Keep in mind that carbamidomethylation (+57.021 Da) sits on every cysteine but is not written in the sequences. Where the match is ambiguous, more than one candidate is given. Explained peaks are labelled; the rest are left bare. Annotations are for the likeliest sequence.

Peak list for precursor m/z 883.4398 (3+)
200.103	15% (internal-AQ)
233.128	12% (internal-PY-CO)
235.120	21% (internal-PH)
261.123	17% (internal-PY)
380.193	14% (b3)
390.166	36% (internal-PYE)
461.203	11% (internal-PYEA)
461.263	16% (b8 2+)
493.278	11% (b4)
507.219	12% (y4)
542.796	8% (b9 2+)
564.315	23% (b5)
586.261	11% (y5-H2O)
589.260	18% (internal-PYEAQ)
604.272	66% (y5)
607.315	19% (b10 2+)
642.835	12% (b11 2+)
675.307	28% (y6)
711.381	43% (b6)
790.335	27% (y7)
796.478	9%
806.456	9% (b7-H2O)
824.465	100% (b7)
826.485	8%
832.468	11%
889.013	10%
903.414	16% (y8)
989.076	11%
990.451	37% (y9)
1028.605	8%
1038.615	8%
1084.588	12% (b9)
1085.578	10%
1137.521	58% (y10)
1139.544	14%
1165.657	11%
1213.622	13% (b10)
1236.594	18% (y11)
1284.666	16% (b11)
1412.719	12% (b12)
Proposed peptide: EIHLAFLPYEAQVFSLDAPHSTY (very high)
PTMs: none; Calculated monoisotopic mass: 2647.2959 Da; Mass error: +0.6 ppm; Backbone bonds with an ion: 17 of 22; Protein's organism: Homo sapiens; Precursor neutral mass: 2647.298 Da

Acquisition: The sample was taken from Homo sapiens. Experimental condition: run type: fraction series; strain: Hep3B; material: cells; health: hepatocellular carcinoma; method: Q Exactive, data-dependent LC-MS/MS; fraction: fraction 13. The fragmentation method was HCD.